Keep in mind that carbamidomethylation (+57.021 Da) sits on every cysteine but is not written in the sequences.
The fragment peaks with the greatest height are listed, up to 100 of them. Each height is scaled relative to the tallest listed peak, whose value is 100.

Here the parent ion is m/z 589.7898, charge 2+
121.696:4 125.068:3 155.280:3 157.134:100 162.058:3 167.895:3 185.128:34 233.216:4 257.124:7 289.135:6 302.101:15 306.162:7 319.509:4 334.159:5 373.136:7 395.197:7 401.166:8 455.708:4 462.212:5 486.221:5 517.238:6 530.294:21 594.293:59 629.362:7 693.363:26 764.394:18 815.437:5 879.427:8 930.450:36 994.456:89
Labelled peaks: [(157.134, "a2"), (185.128, "b2"), (289.135, "y5-NH3++"), (302.101, "internal DDA"), (395.197, "y3"), (401.166, "internal DDAV"), (486.221, "b5"), (530.294, "y5-CH4SO"), (594.293, "y5"), (629.362, "y6-CH4SO"), (693.363, "y6"), (764.394, "y7"), (879.427, "y8"), (930.450, "y9-CH4SO"), (994.456, "y9")]
Interpretation: AIDDAVAQM(ox)TK (confidence 99%)
Modified residues: oxidation on M9
Calculated mass: 1177.5649 Da
Bond coverage: 6 of 10
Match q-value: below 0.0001
Source protein: Glutamine-dependent NAD(+) synthetase (LOC113508446, A0A7E5X3T0)
Position in protein: 686-696
Observed mass: 1177.565 Da

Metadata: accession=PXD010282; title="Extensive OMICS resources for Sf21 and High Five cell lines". Organisms in this study: Spodoptera frugiperda and Trichoplusia ni. Conditions of this sample: strain: High Five; material: cells; extract: tryptic peptides, high pH reversed-phase prefractionated; method: MaxQuant Andromeda peak list, HCD FTMS. Protease: trypsin. Processing: isotope clusters collapsed and converted to charge 1; other peaks left as measured.